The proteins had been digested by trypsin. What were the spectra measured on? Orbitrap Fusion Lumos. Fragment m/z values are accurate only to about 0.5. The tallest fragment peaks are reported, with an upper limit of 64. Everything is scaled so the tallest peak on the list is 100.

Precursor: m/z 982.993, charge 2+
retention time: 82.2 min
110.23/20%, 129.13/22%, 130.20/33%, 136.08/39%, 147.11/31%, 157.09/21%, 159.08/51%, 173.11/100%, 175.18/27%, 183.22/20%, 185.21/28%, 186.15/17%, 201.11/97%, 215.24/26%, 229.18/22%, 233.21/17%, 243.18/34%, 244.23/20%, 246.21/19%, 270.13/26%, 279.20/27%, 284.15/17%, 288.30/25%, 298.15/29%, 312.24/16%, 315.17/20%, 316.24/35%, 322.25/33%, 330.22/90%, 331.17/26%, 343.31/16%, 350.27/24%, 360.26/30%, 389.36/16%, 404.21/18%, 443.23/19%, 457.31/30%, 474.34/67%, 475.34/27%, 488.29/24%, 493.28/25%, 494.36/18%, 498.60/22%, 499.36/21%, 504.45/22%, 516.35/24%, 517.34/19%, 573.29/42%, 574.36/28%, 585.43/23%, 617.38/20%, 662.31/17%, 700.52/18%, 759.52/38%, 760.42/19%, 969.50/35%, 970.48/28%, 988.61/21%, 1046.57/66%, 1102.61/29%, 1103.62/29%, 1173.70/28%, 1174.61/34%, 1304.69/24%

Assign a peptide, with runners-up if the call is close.
TVEWYLANTQWVNNVK (confidence 99%)

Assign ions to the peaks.
  147.11 y1
  246.21 y2
  360.26 y3
  474.34 y4
  573.29 y5
  759.52 y6
  988.61 y8
  1102.61 y9
  1173.70 y10
  201.11 b2
  330.22 b3
  516.35 b4
  129.13 y1-H2O
  229.18 y2-NH3
  343.31 y3-NH3
  457.31 y4-NH3
  183.22 b2-H2O
  312.24 b3-H2O
  173.11 a2
  488.29 a4
  136.08 immonium Y
  159.08 immonium W
  475.34 y4 isotope
  760.42 y6 isotope

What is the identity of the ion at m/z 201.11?
The peak at m/z 201.11 belongs to b2, i.e. the first 2 residues (TV), charge 1+.

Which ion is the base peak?
The peak at m/z 173.11 is the ion a2, which here means the first 2 residues (TV), charge 1+, minus CO.

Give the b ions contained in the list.
b2, b3 and b4.

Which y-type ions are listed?
y1, y2, y3, y4, y5, y6, y8, y9 and y10.